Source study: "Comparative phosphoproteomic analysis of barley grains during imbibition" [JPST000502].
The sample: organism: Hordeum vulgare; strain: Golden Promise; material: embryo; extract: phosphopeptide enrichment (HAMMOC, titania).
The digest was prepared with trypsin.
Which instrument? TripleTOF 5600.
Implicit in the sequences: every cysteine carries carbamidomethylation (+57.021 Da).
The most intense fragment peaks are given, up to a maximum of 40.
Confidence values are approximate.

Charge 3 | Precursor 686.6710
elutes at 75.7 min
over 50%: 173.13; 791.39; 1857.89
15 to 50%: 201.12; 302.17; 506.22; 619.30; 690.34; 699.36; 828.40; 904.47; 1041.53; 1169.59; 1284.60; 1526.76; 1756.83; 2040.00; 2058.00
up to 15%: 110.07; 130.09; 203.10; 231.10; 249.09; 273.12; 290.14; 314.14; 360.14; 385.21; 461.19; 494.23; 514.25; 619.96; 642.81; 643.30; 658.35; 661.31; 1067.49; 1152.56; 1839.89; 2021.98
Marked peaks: y4 506.22, y5 +I 619.30, y6 +A 690.34, y7 +T 791.39, y8 +L 904.47, y9 +H 1041.53, y10 +Q 1169.59, y11 +D 1284.60, y11(2+) 642.81, y12(2+) +I 699.36, y13 +E 1526.76, y14(2+) +E 828.40, y15 +T 1756.83, y16 +T 1857.89, y16(3+) 619.96, b2 +SL 201.12, b3 +T 302.17, b6 +TEE 661.31, y2-NH3 273.12, y10-NH3 1152.56, y16-H2O 1839.89, b4-H2O 385.21, b5-H2O 514.25, b6-H2O 643.30, a2 173.13, prec 2058.00, int(TE) 231.10, int(TEE) 360.14, int(TTEE) 461.19, H immonium 110.07
Peptide candidates: {"SLTTEEIDQHLTAISERD": "almost certain"}
Explained intensity: 89%; Cleavages seen: 13 of 17; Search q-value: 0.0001; Neutral mass: 2056.991 Da; Order not shown by the fragments: S1-L2, S15-D18